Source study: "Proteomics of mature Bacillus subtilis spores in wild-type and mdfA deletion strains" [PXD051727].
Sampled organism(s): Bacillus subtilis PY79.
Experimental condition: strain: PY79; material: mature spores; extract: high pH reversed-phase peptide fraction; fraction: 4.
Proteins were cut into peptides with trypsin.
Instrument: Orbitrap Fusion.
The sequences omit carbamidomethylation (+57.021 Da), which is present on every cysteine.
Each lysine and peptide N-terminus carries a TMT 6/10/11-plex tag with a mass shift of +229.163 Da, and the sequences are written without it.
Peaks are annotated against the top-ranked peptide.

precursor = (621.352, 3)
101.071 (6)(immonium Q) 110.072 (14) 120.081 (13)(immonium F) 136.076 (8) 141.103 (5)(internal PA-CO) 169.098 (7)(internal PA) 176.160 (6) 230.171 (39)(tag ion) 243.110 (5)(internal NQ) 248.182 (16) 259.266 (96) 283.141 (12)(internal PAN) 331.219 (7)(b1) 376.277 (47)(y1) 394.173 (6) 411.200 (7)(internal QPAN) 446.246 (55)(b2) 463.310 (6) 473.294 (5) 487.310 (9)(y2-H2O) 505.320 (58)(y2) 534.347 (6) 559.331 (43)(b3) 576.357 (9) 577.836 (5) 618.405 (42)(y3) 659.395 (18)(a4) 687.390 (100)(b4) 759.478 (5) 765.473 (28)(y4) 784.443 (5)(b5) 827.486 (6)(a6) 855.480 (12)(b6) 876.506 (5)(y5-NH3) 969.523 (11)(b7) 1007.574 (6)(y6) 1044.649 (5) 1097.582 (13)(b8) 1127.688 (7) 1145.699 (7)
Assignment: TN(deam)LQPANQFIEK
Match confidence: 0.99
Could also be: none
Modified residues: deamidation on N2; Explained intensity: 73%; Protein match: Putative sporulation hydrolase CotR (cotR, O06996); Taxon: Bacillus subtilis; Observed mass: 1861.034 Da